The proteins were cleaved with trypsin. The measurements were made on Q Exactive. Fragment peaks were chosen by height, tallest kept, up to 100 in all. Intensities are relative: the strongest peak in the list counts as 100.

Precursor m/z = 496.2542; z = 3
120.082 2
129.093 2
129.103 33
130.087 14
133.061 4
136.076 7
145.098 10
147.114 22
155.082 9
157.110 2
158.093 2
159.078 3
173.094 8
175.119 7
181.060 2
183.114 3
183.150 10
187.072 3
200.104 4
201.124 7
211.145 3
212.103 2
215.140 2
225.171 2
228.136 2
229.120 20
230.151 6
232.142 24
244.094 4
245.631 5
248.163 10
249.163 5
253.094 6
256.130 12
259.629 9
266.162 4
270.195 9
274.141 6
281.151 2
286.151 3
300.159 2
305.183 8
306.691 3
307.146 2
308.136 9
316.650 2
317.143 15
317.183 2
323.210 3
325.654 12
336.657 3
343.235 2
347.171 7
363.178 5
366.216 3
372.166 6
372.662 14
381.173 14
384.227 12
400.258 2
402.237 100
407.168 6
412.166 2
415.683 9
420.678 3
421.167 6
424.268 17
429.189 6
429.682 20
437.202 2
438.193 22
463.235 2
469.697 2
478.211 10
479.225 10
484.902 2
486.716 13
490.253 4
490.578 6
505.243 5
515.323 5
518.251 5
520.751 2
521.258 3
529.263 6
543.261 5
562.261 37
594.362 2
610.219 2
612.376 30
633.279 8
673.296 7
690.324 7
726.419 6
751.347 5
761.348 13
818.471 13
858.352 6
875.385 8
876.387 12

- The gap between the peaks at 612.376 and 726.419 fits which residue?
  With a residue mass of 114.043, asparagine (N) matches the gap of 114.043.

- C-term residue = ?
  It is lysine (K).

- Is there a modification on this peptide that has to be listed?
  The answer is no.

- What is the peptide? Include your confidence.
  HKDHDQNPLPGTK - 0.99

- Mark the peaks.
  y1-H2O+: 129.103
y1-NH3+: 130.087
y1+: 147.114
int PG: 155.082
int GT: 159.078
int PL-CO: 183.150
int PL: 211.145
int NP: 212.103
y2-H2O+: 230.151
int DQ: 244.094
y2+: 248.163
y5-H2O++: 249.163
int DH: 253.094
int PGT: 256.130
b4++: 259.629
b2+: 266.162
y3+: 305.183
y6++: 306.691
b5-H2O++: 308.136
b5++: 317.143
b3-H2O+: 363.178
b6-H2O++: 372.166
b6-NH3++: 372.662
b6++: 381.173
y4-H2O+: 384.227
y4+: 402.237
b7-H2O++: 429.189
b7-NH3++: 429.682
b7++: 438.193
b8-NH3++: 478.211
b8++: 486.716
parent-H2O+++: 490.253
parent-NH3+++: 490.578
y5+: 515.323
b4+: 518.251
b9++: 543.261
y6-H2O+: 594.362
y6+: 612.376
b5+: 633.279
y7+: 726.419
b7-NH3+: 858.352
b7+: 875.385

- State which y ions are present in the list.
  y1, y2, y3, y4, y5, y6 and y7.

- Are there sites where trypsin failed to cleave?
  Missed sites: 1, after K2.

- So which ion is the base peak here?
  The annotation at m/z 402.237 is y4+, which stands for the last 4 residues (PGTK), charge 1+.